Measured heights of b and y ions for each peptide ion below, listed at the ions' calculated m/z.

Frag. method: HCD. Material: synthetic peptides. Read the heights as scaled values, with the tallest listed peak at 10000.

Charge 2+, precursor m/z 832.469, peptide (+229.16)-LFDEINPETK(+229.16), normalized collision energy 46
343.254 / 5400 b1
376.276 / 2300 y1
477.323 / 2500 y2
490.323 / 1600 b2
605.350 / 10000 b3
606.366 / 2100 y3
703.419 / 2600 y4
734.392 / 4399 b4
817.462 / 400 y5
847.476 / 600 b5
961.519 / 500 b6

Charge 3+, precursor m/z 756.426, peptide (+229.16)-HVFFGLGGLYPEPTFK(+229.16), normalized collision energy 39
262.176 / 100 y2^2
307.187 / 600 b3^2
312.700 / 100 y3^2
361.226 / 3601 y4^2
367.229 / 3000 b1
376.276 / 3899 y1
380.721 / 800 b4^2
409.232 / 6299 b5^2
465.774 / 1500 b6^2
466.298 / 3701 b2
474.274 / 300 y6^2
494.284 / 4099 b7^2
522.795 / 3000 b8^2
555.805 / 400 y7^2
613.366 / 2800 b3
624.392 / 2600 y3
721.445 / 10000 y4
760.434 / 1700 b4
817.456 / 3401 b5
850.487 / 800 y5
930.540 / 1200 b6
947.540 / 4199 y6
987.561 / 600 b7
1044.583 / 3000 b8
1110.603 / 300 y7
1157.667 / 1200 b9
1320.730 / 300 b10

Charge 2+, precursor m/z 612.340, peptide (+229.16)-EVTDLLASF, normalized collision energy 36
166.086 / 1801 y1
253.118 / 1500 y2
359.213 / 400 b1
458.281 / 600 b2
559.329 / 300 b3
674.356 / 10000 b4
787.440 / 9302 b5
900.524 / 2400 b6
971.561 / 600 b7

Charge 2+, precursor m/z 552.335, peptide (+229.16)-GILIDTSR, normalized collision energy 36
175.119 / 3201 y1
262.151 / 400 y2
287.192 / 1300 b1
363.199 / 10000 y3
400.276 / 2300 b2
478.226 / 500 y4
513.360 / 4399 b3
591.310 / 500 y5
626.444 / 2200 b4
704.394 / 1100 y6
741.471 / 9102 b5
817.478 / 400 y7
842.518 / 1000 b6
929.551 / 1000 b7

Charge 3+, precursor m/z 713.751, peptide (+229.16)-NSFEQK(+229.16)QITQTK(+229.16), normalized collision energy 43
344.213 / 7402 b1
376.276 / 10000 y1
431.245 / 5801 b2
477.323 / 6001 y2
578.314 / 2800 b3
596.840 / 2800 b6^2
605.382 / 3000 y3
660.869 / 3799 b7^2
706.430 / 5898 y4
717.411 / 1600 b8^2
819.514 / 2900 y5
835.415 / 3601 b5
947.572 / 1500 y6
1320.731 / 700 b7

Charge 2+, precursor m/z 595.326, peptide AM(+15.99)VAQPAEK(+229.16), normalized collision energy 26
219.080 / 2200 b2
318.148 / 2200 b3
337.208 / 400 y4^2
376.276 / 600 y1
389.185 / 2100 b4
505.318 / 400 y2
517.244 / 2400 b5
673.408 / 10000 y4
801.467 / 1801 y5
872.504 / 1300 y6
971.572 / 900 y7

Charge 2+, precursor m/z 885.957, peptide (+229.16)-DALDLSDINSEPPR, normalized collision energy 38
175.119 / 2400 y1
272.172 / 500 y2
345.197 / 4500 b1
369.224 / 10000 y3
416.234 / 3000 b2
498.267 / 400 y4
529.318 / 1801 b3
585.299 / 600 y5
644.345 / 7300 b4
699.342 / 500 y6
757.429 / 1300 b5
812.426 / 4199 y7
844.461 / 700 b6
927.453 / 400 y8
959.488 / 4199 b7
1014.485 / 800 y9
1072.572 / 600 b8
1127.569 / 2600 y10
1186.615 / 500 b9
1242.596 / 900 y11
1273.647 / 500 b10
1355.680 / 400 y12
1402.690 / 800 b11
1426.717 / 1200 y13

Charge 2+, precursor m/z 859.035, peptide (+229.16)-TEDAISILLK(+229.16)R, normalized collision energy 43
175.119 / 4600 y1
331.218 / 2200 b1
460.260 / 1700 b2
532.377 / 600 y2
575.287 / 10000 b3
645.461 / 400 y3
646.325 / 3999 b4
758.545 / 500 y4
759.409 / 1700 b5
846.441 / 2200 b6
871.629 / 300 y5
958.661 / 600 y6
959.525 / 500 b7
1072.609 / 500 b8
1142.782 / 800 y8
1257.809 / 300 y9
1386.852 / 200 y10